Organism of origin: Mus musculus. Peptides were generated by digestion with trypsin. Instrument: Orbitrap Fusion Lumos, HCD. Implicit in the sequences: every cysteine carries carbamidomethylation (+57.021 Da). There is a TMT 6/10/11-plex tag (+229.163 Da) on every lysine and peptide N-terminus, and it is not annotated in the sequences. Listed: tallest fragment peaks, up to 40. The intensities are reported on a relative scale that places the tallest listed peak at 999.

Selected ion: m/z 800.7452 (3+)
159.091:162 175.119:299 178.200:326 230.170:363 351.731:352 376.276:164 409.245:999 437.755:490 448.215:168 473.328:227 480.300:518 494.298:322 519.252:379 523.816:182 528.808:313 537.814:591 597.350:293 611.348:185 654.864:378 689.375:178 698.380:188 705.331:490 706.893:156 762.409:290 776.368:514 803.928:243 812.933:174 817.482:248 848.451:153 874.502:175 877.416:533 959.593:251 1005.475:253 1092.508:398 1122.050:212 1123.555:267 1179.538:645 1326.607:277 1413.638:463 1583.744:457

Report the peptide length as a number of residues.
It has 18 residues.

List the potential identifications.
KDDGISFSSQTAWAGSER (0.99)

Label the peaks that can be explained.
- 159.09: imm(W)
- 175.12: y(1)
- 230.17: tag ion
- 351.73: b(2)++
- 409.25: b(3)++
- 437.76: b(4)++
- 448.22: y(4)
- 494.30: b(5)++
- 519.25: y(5)
- 528.81: b(6)-H2O++
- 537.81: b(6)++
- 611.35: b(7)++
- 654.86: b(8)++
- 689.38: b(9)-H2O++
- 698.38: b(9)++
- 705.33: y(6)
- 762.41: b(10)++
- 776.37: y(7)
- 803.93: b(11)-H2O++
- 812.93: b(11)++
- 817.48: b(3)
- 848.45: b(12)++
- 874.50: b(4)
- 877.42: y(8)
- 1005.48: y(9)
- 1092.51: y(10)
- 1179.54: y(11)
- 1326.61: y(12)
- 1413.64: y(13)
- 1583.74: y(15)

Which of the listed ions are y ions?
y1, y4, y5, y6, y7, y8, y9, y10, y11, y12, y13 and y15.

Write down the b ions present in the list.
b2, b3, b4, b5, b6, b7, b8, b9, b10, b11 and b12.

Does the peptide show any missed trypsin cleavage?
1: after K1.

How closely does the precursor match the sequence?
A theoretical m/z of 800.7447 puts the error at +0.6 ppm.